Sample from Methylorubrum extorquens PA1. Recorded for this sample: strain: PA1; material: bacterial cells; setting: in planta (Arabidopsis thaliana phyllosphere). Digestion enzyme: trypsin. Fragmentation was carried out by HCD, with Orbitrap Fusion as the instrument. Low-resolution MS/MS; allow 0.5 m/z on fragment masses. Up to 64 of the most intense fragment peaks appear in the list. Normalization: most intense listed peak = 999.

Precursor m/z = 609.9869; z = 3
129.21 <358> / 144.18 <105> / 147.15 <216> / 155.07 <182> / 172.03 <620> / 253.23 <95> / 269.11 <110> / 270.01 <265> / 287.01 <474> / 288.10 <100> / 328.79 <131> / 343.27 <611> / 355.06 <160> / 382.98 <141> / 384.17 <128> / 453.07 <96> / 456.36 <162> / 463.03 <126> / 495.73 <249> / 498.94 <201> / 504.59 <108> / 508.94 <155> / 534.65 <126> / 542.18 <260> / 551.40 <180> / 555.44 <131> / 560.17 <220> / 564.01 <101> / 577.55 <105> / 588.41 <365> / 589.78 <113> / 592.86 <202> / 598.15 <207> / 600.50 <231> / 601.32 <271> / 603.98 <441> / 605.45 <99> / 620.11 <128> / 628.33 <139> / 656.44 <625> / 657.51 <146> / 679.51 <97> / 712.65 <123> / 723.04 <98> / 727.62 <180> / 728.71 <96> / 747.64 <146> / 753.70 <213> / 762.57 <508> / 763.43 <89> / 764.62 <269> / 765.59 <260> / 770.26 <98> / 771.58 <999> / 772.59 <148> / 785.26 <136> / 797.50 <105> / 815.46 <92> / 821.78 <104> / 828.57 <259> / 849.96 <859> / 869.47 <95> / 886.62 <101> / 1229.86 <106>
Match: NGDPSKGETNTATVLPVK [almost certain, 99%]
PTMs: none
Theoretical neutral mass: 1826.9374 Da
Error: +0.8 ppm
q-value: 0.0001
Observed mass: 1826.939 Da
Ion assignments: y1 (147.15); y3 (343.27); y4 (456.36); y5 (555.44); y6 (656.44); y7 (727.62); y8 (828.57); y13 2+ (679.51); y14 2+ (723.04); y15 2+ (771.58); b2 (172.03); b3 (287.01); b8 (785.26); b11 2+ (551.40); y1-H2O (129.21); y15-H2O 2+ (762.57); b2-NH3 (155.07); b3-H2O (269.11); a2 or b3 2+ (144.18); b7 2+ or y6 2+ (328.79); a7 or b13-H2O 2+ (628.33); parent-H2O 3+ (603.98); y6 isotope (657.51); y7 isotope (728.71)